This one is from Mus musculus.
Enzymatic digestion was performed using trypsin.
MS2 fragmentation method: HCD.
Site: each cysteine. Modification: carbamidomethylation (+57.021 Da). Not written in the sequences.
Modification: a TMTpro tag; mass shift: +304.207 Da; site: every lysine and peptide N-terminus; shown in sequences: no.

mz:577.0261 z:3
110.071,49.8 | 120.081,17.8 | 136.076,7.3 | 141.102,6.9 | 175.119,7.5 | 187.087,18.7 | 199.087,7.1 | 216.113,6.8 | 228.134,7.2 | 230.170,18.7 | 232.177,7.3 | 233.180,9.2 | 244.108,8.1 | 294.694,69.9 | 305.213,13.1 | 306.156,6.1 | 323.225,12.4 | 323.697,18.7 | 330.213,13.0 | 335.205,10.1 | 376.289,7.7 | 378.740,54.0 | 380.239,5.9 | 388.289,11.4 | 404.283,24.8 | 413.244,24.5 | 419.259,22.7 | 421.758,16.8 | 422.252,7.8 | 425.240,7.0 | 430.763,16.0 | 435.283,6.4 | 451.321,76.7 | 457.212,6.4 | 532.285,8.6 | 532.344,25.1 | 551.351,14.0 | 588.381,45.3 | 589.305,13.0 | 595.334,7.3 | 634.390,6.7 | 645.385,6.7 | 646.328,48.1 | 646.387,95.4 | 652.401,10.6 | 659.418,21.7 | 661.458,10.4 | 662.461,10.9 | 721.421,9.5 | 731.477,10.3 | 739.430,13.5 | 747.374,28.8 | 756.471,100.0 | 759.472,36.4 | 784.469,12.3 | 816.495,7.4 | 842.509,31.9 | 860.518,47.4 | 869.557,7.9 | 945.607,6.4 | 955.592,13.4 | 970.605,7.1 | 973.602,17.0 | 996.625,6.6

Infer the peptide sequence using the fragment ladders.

The neutral mass is 1728.056 Da for the 3+ precursor at m/z 577.0261.

The y-ion series, read from the C-terminus, with a start of 19.018 (water plus a proton):
y1 451.321: +432.303 = K(+304.21)
y2 588.381: +137.060 = H
y3 659.418: +71.037 = A
y4 756.471: +97.053 = P
y5 869.557: +113.086 = L/I
y6 970.605: +101.048 = T
The whole peptide (MH+) lies 758.46 above the last y ion, matching a gap, left open

In the b series, reading runs from the N-terminus and begins at a proton (1.007):
b1 419.259: +418.252 = N with the terminal +304.21
b2 532.344: +113.085 = L/I
b3 646.387: +114.043 = N
b4 759.472: +113.085 = L/I
b5 860.518: +101.046 = T
b6 973.602: +113.084 = L/I

NLNITLPAHK, calculated mass 1728.054 Da, is the peptide that was matched. Telling L from I takes more than these masses.

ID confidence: 99%
Assigned peaks:
  451.321 y1+
  588.381 y2+
  294.694 y2++
  659.418 y3+
  330.213 y3++
  756.471 y4+
  378.740 y4++
  869.557 y5+
  435.283 y5++
  970.605 y6+
  419.259 b1+
  532.344 b2+
  646.387 b3+
  759.472 b4+
  860.518 b5+
  973.602 b6+
  842.509 b5-H2O+
  955.592 b6-H2O+
  731.477 a4+
  945.607 a6+
  228.134 internal-LN
  306.156 internal-PAH
  110.071 immonium H
  305.213 cleaved tag